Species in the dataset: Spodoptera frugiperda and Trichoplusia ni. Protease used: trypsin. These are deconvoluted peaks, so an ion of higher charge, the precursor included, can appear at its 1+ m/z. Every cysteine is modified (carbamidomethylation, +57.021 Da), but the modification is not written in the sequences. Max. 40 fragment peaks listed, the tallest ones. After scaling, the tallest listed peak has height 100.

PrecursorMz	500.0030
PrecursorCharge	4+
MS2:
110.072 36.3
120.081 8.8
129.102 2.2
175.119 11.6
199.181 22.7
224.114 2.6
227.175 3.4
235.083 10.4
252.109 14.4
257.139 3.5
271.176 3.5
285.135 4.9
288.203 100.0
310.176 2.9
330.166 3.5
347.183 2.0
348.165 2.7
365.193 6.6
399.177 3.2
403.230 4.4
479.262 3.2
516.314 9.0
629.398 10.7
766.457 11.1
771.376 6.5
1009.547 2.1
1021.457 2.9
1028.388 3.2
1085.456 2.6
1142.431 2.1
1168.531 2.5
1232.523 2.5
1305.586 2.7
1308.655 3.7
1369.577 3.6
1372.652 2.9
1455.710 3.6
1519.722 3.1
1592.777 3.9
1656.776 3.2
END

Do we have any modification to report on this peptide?
Yes (oxidation on M8).

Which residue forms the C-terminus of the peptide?
Residue: arginine (R).

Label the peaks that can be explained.
110.072	imm. H
120.081	imm. F
175.119	y1
199.181	a2
224.114	int. NH-28
227.175	b2
252.109	int. NH
257.139	int. HF-28
271.176	y2-17
285.135	int. HF
288.203	y2
365.193	int. INH
399.177	int. NHF
403.230	y3
479.262	int. HIID
516.314	y4
629.398	y5
766.457	y6
1009.547	y8
1308.655	y11-64
1372.652	y11
1519.722	y12
1592.777	y13-64
1656.776	y13

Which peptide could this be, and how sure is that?
IINHFSEM[+15.9949]NEHIIDIR
Confidence in the match: 99%
Close rivals: n/a

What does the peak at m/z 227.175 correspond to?
m/z 227.175 represents b2, namely the first 2 residues (II), charge 1+.

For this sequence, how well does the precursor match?
Calculated m/z: 500.0032; error: -0.4 ppm.

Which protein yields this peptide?
SFRICE_010549 (SFRICE_010549, A0A2H1W6N9, Spodoptera frugiperda), residues 226 to 241 (other genes whose proteins hold it: 2).

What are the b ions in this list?
b2.